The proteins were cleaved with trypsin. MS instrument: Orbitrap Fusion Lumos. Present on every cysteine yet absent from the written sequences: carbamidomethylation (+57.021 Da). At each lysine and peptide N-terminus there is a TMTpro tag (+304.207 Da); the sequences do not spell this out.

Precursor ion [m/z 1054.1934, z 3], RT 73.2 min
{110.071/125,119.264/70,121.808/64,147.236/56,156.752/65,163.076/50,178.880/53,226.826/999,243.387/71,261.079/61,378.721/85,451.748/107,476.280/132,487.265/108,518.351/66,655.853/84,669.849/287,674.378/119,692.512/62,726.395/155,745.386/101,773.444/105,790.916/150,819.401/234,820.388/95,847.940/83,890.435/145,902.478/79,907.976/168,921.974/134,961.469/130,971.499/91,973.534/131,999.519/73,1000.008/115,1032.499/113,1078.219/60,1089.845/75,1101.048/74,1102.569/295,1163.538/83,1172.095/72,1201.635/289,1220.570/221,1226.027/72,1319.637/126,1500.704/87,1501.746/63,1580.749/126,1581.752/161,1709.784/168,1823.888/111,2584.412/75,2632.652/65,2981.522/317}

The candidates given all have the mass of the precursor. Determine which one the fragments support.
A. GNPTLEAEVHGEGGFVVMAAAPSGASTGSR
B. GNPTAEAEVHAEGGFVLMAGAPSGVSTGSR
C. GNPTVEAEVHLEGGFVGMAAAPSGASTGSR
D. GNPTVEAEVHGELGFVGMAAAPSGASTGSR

C; GNPTVEAEVHLEGGFVGMAAAPSGASTGSR. Number of matched b and y ions: 8 for A, 3 for B, 21 for C and 17 for D.

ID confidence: very high, 99%
Matched peaks: 110.071 is immonium H, 476.280 is b2, 669.849 is b10^2+, 674.378 is b4, 726.395 is b11^2+, 773.444 is b5, 790.916 is b12^2+, 819.401 is y9, 847.940 is b14^2+, 890.435 is y10, 902.478 is b6, 961.469 is y11, 973.534 is b7, 999.519 is b17^2+, 1032.499 is y12, 1102.569 is b8, 1163.538 is y13, 1201.635 is b9, 1220.570 is y14, 1319.637 is y15, 1580.749 is y18, 1581.752 is y18 isotope, 1709.784 is y19